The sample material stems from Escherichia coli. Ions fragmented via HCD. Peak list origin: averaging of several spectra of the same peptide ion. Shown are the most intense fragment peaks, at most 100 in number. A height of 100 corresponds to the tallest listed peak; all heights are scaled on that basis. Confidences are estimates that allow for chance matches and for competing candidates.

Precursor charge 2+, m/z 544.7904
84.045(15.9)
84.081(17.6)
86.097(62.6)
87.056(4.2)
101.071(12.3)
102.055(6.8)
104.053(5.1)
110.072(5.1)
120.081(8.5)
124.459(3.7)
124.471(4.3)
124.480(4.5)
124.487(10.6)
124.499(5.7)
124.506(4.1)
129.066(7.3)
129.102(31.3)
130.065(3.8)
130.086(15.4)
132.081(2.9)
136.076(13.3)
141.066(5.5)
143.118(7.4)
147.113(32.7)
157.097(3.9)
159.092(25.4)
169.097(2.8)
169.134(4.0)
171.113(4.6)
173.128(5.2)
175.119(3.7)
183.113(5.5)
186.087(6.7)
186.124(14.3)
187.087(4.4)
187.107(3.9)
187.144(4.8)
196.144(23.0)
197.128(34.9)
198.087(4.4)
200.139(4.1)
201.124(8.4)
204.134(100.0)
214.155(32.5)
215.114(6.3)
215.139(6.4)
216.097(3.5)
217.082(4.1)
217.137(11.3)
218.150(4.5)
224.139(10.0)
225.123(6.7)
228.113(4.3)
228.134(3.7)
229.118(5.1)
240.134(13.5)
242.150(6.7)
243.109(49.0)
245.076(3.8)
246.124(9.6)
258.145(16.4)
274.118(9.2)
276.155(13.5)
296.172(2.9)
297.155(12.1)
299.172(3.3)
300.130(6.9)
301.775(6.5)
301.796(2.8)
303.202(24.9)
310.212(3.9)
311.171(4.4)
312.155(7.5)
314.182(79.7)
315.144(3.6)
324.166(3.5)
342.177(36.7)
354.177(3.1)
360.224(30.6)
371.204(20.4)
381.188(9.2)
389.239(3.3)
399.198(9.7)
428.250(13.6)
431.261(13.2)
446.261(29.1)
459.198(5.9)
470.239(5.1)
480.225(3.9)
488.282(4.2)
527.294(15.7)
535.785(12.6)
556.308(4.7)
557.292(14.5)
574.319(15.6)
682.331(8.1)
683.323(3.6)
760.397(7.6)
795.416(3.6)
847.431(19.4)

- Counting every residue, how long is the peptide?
  It has 9 residues.

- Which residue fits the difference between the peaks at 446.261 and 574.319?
  The gap equals 128.058 and corresponds to glutamine (Q), which has a residue mass of 128.059.

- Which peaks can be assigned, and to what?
  84.045  immonium E-H2O
84.081  immonium K-NH3
86.097  immonium L/I
101.071  a1
102.055  immonium E
129.102  y1-H2O
130.086  y1-NH3
147.113  y1
159.092  immonium W
214.155  a2
224.139  b2-H2O
225.123  b2-NH3
242.150  b2
258.145  y2-H2O
276.155  y2
299.172  internal QGI
311.171  b3-H2O
312.155  b3-NH3
389.239  y3
428.250  y4-H2O
446.261  y4
459.198  internal SWQG
535.785  precursor-H2O 2+
556.308  y5-H2O
557.292  y5-NH3
574.319  y5
682.331  b6-H2O
683.323  b6-H2O iso1
760.397  y6
795.416  b7-H2O
847.431  y7

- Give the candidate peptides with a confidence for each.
  QLSWQGIEK (99%)

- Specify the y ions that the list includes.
  y1, y2, y3, y4, y5, y6 and y7.

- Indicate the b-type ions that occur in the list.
  b2.